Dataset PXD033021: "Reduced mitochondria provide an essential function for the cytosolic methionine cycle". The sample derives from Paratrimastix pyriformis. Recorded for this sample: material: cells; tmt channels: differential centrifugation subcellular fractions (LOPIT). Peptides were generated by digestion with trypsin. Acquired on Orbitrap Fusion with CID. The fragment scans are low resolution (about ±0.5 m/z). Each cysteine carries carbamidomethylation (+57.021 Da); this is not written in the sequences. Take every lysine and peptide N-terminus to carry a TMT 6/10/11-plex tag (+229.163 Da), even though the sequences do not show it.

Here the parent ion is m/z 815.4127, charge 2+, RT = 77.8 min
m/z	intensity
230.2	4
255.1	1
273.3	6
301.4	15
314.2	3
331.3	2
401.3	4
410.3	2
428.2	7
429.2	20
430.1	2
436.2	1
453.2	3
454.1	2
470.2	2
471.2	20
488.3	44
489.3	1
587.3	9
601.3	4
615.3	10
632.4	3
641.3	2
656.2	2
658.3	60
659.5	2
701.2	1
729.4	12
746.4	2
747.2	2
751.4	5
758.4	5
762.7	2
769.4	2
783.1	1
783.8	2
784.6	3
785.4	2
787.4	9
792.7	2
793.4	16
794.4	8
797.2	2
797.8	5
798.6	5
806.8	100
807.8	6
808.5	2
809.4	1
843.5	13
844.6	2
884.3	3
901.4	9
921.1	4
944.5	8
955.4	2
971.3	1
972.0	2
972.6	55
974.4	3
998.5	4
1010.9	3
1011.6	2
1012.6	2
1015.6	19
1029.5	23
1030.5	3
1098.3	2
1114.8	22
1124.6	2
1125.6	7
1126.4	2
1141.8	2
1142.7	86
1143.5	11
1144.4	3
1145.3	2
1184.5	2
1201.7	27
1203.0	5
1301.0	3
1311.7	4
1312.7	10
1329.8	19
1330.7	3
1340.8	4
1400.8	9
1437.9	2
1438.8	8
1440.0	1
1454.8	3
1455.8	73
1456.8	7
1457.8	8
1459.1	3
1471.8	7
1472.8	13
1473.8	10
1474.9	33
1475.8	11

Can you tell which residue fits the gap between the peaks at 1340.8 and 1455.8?
The difference is 115.0, which corresponds to aspartate (D), residue mass 115.0.

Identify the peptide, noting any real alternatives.
AQWNNEGLPTDR [secure, 99%]

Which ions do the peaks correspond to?
b1+ = 301.4 | a2+ = 401.3 | b2+ = 429.2 | b2+ M+1 = 430.1 | y4-H2O+ = 470.2 | y4-NH3+ = 471.2 | y4+ = 488.3 | y4+ M+1 = 489.3 | a3+ = 587.3 | b3+ = 615.3 | y6+ = 658.3 | b4+ = 729.4 | y7-H2O+ = 769.4 | y7+ = 787.4 | parent-H2O++ = 806.8 | b5+ = 843.5 | b5+ M+1 = 844.6 | y8+ = 901.4 | a6+ = 944.5 | b6-NH3+ = 955.4 | b6+ = 972.6 | y9-NH3+ = 998.5 | b7-NH3+ = 1012.6 | y9+ = 1015.6 | b7+ = 1029.5 | b7+ M+1 = 1030.5 | b8-H2O+ = 1124.6 | b8-NH3+ = 1125.6 | b8-NH3+ M+1 = 1126.4 | b8+ = 1142.7 | b8+ M+1 = 1143.5 | y10+ = 1201.7 | y11-H2O+ = 1311.7 | y11-NH3+ or a10+ = 1312.7 | y11+ = 1329.8 | y11+ M+1 = 1330.7 | b10+ = 1340.8 | b11-NH3+ = 1438.8 | b11+ = 1455.8 | b11+ M+1 = 1456.8

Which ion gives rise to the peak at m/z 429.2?
m/z 429.2: b2+, the first 2 residues (AQ), charge 1+.

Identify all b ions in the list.
b1, b2, b3, b4, b5, b6, b7, b8, b10 and b11.

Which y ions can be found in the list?
y4, y6, y7, y8, y9, y10 and y11.

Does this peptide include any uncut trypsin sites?
No site was missed.